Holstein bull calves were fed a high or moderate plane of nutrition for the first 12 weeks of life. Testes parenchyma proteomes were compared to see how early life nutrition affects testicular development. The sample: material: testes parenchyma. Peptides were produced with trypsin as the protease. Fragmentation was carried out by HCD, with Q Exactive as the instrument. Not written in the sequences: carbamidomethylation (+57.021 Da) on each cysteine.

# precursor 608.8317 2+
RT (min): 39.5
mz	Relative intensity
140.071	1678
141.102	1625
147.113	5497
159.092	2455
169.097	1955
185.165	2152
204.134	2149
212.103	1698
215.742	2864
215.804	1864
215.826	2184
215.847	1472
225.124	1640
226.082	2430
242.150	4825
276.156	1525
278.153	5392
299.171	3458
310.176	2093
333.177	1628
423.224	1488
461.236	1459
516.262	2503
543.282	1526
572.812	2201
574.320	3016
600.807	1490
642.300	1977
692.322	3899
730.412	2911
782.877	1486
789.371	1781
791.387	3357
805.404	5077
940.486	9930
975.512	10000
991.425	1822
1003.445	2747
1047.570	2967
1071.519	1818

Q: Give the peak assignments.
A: 147.113 = y1 +K | 692.322 = y6 | 805.404 = y7 +L | 975.512 = y9 +GI | 242.150 = b2 +LQ | 299.171 = b3 +G | 543.282 = y10-H2O 2+ | 225.124 = b2-NH3

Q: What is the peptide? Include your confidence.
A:
#1 LQGILSQSQDK 99%